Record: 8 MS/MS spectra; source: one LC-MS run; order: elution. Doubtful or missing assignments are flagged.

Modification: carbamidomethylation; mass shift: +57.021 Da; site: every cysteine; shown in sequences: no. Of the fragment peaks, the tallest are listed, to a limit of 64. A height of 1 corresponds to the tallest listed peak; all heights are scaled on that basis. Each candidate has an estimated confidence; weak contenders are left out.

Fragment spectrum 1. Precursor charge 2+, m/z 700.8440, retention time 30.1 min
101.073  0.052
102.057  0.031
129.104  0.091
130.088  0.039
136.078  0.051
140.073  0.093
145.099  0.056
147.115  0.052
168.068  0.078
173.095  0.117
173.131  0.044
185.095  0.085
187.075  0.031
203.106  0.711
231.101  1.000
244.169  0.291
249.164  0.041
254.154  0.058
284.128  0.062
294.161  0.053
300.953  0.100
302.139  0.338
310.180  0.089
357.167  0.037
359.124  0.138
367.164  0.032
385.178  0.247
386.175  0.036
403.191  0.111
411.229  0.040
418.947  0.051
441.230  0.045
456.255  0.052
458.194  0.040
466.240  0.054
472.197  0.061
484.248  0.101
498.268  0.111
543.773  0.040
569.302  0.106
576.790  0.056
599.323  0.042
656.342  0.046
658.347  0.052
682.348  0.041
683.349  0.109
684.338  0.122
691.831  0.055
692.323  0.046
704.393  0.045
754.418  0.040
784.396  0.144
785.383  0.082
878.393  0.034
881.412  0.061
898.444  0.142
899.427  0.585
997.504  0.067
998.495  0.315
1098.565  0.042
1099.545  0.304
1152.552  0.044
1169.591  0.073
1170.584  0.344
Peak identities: imm. E = 102.057, y1-H2O = 129.104, y1-NH3 = 130.088, imm. Y = 136.078, internal-AT-CO = 145.099, y1 = 147.115, internal-AT = 173.095, a2 = 203.106, b2 = 231.101, b3-H2O = 284.128, b3 = 302.139, y2 = 310.180, b4-H2O = 385.178, b4 = 403.191, y3 = 411.229, b5-H2O = 484.248, y4 = 498.268, y5 = 569.302, y11-H2O^2 = 576.790, y6 = 683.349, prec-H2O^2 = 691.831, prec-NH3^2 = 692.323, y7 = 784.396, y8-H2O = 881.412, y8 = 899.427, y9 = 998.495, y10 = 1099.545, y11 = 1170.584
Best candidate: TEATVN[+0.9840]TNASTYK
Conf.: fairly high, 90%
Alternatives: TEATVNTN[+0.9840]ASTYK (very low, 10%)

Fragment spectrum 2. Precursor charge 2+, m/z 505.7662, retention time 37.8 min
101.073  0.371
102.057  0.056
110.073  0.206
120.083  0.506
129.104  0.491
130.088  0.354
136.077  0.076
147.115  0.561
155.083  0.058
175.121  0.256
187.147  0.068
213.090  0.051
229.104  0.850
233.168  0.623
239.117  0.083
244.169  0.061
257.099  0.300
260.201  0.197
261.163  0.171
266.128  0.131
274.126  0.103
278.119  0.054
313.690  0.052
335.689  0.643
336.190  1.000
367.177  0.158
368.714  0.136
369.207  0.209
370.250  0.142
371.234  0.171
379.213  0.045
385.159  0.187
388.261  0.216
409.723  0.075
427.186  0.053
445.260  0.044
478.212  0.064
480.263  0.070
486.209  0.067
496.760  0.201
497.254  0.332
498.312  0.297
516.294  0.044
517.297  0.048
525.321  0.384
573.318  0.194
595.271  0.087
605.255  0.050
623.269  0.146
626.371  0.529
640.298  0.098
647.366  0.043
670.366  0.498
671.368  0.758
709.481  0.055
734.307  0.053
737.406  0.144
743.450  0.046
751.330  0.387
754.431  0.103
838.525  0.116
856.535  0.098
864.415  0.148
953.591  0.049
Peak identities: imm. Q = 101.073, imm. H = 110.073, y1-H2O = 129.104, y1-NH3 = 130.088, y1 = 147.115, y2 = 260.201, b2 = 274.126, y5^2 = 313.690, internal-THQ = 367.177, y6^2 = 369.207, y3-H2O = 370.250, y3-NH3 = 371.234, internal-HQL = 379.213, b3 = 385.159, y3 = 388.261, internal-Q[-17.0265]THQ = 478.212, internal-THQL = 480.263, b4 = 486.209, prec-H2O^2 = 496.760, prec-NH3^2 = 497.254, y4 = 525.321, a5 = 595.271, b5-H2O = 605.255, b5 = 623.269, y5 = 626.371, b6-NH3 = 734.307, y6 = 737.406, b6 = 751.330, b7 = 864.415
Best candidate: CLQ[-17.0265]THQLK
Conf.: medium, 75%
Alternatives: something else (very low, 25%)

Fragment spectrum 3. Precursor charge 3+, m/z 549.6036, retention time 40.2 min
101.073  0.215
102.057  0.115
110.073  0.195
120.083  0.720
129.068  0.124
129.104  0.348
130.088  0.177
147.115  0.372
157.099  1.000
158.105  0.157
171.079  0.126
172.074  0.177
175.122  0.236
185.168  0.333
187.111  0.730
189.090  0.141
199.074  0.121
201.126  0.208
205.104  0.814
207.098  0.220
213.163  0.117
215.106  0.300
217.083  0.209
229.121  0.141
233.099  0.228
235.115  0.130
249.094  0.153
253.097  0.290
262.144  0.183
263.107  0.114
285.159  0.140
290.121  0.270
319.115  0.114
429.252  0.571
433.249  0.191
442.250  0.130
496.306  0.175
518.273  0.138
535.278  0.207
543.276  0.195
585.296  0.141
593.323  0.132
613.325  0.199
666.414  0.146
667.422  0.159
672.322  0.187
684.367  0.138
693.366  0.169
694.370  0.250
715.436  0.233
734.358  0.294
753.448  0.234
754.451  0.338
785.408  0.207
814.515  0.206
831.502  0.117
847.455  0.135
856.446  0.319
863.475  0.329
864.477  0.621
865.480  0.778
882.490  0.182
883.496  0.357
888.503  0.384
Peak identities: imm. Q = 101.073, imm. E = 102.057, imm. H = 110.073, y1-H2O = 129.104, y1-NH3 = 130.088, y1 = 147.115, b2 = 249.094, y4 = 543.276, y10^2 = 585.296, y5 = 672.322, y6 = 785.408, y7 = 856.446
Best candidate: M[+15.9949]TDLNAQALEHMQK at M+1
Conf.: fairly high, 90%
Alternatives: n/a

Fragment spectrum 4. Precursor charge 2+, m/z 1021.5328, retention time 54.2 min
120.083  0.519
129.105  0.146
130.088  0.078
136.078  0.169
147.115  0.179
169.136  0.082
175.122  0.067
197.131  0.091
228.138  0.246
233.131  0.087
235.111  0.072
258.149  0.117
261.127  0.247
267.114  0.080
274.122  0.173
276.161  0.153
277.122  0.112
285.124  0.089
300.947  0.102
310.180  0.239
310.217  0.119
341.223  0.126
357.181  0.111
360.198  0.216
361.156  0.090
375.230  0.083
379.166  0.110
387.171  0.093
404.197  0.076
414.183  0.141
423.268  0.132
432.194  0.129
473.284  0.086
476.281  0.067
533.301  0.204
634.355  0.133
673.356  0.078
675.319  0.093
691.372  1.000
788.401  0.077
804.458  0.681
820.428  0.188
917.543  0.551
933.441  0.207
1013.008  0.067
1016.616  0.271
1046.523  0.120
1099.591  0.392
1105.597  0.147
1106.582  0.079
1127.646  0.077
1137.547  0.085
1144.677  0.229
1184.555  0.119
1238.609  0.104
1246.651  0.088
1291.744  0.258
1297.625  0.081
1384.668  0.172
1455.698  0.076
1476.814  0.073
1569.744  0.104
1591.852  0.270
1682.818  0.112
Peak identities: imm. F = 120.083, y1-H2O = 129.105, y1-NH3 = 130.088, y1 = 147.115, internal-QV = 228.138, internal-SF = 235.111, y2-H2O = 258.149, b3-H2O = 274.122, y2 = 276.161, internal-QVI = 341.223, b4-H2O = 361.156, y3 = 375.230, b4 = 379.166, internal-QFQ = 404.197, b5-H2O = 432.194, y4 = 476.281, y5 = 533.301, y6 = 634.355, y7-H2O = 673.356, y7 = 691.372, y8 = 804.458, y9 = 917.543, y10 = 1016.616, y11-NH3 = 1127.646, y11 = 1144.677, y12 = 1291.744, y15 = 1591.852
Best candidate: GSFSAN[+0.9840]GQFQVIIGTGTVEK at M+1
Conf.: fairly high, 90%
Alternatives: n/a

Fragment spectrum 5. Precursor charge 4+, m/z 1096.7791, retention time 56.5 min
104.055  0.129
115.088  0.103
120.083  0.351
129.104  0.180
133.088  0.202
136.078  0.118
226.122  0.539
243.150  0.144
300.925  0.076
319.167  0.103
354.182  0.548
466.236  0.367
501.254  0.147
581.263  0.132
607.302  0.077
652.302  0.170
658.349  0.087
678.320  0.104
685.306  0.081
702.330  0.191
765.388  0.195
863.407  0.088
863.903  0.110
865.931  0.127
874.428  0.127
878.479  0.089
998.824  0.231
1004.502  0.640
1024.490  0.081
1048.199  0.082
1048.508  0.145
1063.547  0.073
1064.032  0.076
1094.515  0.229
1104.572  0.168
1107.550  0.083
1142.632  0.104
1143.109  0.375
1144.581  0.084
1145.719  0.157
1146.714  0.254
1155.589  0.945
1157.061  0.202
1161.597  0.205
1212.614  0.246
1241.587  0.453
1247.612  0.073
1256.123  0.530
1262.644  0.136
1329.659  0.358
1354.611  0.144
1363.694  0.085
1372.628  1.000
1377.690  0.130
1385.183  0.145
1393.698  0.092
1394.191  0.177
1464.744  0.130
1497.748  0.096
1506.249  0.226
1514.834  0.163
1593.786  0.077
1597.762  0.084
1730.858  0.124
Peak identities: imm. M = 104.055, imm. F = 120.083, y1-H2O = 129.104, imm. Y = 136.078, internal-PQ = 226.122, y3 = 319.167, internal-PQQ = 354.182, y4 = 466.236, internal-PQQF = 501.254, y5 = 581.263, y6 = 652.302, b6 = 658.349, internal-PQQFSN = 702.330, y7 = 765.388, b15^2 = 863.407, b15^2 M+1 = 863.903, y16^2 = 865.931, b8 = 874.428, y8 = 878.479, y28^3 = 1004.502, y20^2 = 1063.547, b10 = 1094.515, y10 = 1104.572, y22^2 = 1155.589, y11 = 1161.597, y23^2 = 1212.614, b11 = 1241.587, y24-NH3^2 = 1247.612, y24^2 = 1256.123, y12 = 1262.644, y25^2 = 1329.659, b12-H2O = 1354.611, y13 = 1363.694, b12 = 1372.628, y26-NH3^2 = 1385.183, y26^2 = 1393.698, y26^2 M+1 = 1394.191, y14 = 1464.744, y28^2 = 1506.249, y15 = 1593.786, y16 = 1730.858
Best candidate: AKELSETDGYFMPQQFSNPSNPAIHETTTGPEILADFGDK at M+1
Conf.: fairly high, 95%
Alternatives: n/a

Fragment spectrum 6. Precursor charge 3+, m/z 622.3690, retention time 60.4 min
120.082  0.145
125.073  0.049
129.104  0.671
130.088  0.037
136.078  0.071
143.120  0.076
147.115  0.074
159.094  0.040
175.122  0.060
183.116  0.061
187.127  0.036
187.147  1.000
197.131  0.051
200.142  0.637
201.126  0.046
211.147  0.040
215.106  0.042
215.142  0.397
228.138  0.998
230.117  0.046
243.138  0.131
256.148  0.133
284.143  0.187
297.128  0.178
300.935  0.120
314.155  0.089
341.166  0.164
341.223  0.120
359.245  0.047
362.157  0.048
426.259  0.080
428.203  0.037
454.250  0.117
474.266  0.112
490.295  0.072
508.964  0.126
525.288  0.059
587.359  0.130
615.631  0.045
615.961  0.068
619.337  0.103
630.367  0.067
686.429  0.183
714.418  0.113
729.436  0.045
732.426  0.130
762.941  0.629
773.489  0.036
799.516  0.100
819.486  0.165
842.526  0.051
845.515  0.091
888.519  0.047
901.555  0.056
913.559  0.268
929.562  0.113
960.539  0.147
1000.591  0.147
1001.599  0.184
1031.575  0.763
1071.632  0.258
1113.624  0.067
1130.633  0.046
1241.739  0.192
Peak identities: a2 = 129.104, y1-NH3 = 130.088, y1 = 147.115, imm. W = 159.094, a3 = 200.142, b3 = 228.138, internal-AAS = 230.117, internal-PWG = 341.166, b4 = 341.223, internal-LPWG = 454.250, y4 = 474.266, internal-PWGIA = 525.288, y5 = 630.367, y13^2 = 714.418, y6 = 729.436, y14^2 = 762.941, y15^2 = 819.486, y7 = 842.526, y8 = 929.562, y9 = 1000.591, y9 M+1 = 1001.599, y10 = 1071.632, y12 = 1241.739
Best candidate: GVALPWGIAASLVRPTEK
Conf.: high, 99%
Alternatives: n/a

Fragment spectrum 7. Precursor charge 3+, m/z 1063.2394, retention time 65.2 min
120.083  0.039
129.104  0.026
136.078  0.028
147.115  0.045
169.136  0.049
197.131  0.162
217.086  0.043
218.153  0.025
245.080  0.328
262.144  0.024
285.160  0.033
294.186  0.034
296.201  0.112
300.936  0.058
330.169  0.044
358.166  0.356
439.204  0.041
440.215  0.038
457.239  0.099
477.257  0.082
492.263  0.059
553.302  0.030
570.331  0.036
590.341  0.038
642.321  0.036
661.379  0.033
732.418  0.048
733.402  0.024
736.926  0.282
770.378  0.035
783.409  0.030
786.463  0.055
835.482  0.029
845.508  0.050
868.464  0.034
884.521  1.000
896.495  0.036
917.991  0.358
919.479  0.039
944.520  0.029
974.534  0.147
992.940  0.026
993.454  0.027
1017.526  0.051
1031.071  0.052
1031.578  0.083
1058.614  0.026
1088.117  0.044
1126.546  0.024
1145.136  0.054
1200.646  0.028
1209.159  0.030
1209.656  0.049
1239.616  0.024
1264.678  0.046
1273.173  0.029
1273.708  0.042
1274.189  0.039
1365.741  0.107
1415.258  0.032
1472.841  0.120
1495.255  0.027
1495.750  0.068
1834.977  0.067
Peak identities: y1-H2O = 129.104, y1 = 147.115, a2 = 217.086, y2 = 218.153, b2 = 245.080, internal-VGQ = 285.160, a3 = 330.169, b3 = 358.166, b4 = 457.239, y4 = 477.257, y5 = 590.341, b6 = 642.321, y6 = 661.379, y7 = 732.418, b7 = 770.378, y8 = 845.508, y17^2 = 917.991, y18^2 = 974.534, y19^2 = 1031.071, y19^2 M+1 = 1031.578, y10 = 1058.614, b10 = 1126.546, y21^2 = 1145.136, y22-NH3^2 = 1200.646, y22^2 = 1209.159, y22^2 M+1 = 1209.656, y23-NH3^2 = 1264.678, y25^2 = 1365.741, y26^2 = 1415.258, y17 = 1834.977
Best candidate: DEIVGQQQDIILPGEHNLENVLAAICVAK at M+1
Conf.: high, 99%
Alternatives: n/a

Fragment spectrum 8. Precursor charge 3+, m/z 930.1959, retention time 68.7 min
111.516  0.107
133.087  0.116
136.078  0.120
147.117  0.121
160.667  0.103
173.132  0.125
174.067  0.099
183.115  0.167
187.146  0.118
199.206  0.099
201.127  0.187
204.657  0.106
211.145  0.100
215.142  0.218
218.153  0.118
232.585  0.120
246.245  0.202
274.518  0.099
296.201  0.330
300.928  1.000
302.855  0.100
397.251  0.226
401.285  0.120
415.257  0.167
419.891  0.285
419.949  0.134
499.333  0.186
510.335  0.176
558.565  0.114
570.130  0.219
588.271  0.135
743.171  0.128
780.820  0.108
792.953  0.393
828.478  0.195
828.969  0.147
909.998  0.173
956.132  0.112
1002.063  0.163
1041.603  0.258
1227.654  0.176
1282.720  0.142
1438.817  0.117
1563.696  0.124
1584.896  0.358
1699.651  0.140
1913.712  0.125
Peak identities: imm. Y = 136.078, y1 = 147.117, a2 = 173.132, b2-H2O = 183.115, internal-TL-CO = 187.146, b2 = 201.127, internal-PL = 211.145, internal-TL = 215.142, y2 = 218.153, b3-H2O = 296.201, b4-H2O = 397.251, b4 = 415.257, y5 = 499.333, b5-H2O = 510.335, y14^2 = 792.953, y15^2 = 828.478, y16^2 = 909.998, y18^2 = 1002.063, y10 = 1041.603, y11 = 1227.654, b12-H2O = 1282.720, y14 = 1584.896
Best candidate: VTLTLQEALYAPLFWELDGKPALAK at M+1
Conf.: fairly high, 90%
Alternatives: n/a

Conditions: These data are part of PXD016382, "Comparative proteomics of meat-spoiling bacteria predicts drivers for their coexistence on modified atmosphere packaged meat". Recorded for this sample: material: bacterial cells; medium: meat simulation medium; time: exponential growth phase. Digestion of the proteins employed trypsin. Fragment spectra were generated by HCD and measured on Q Exactive HF-X.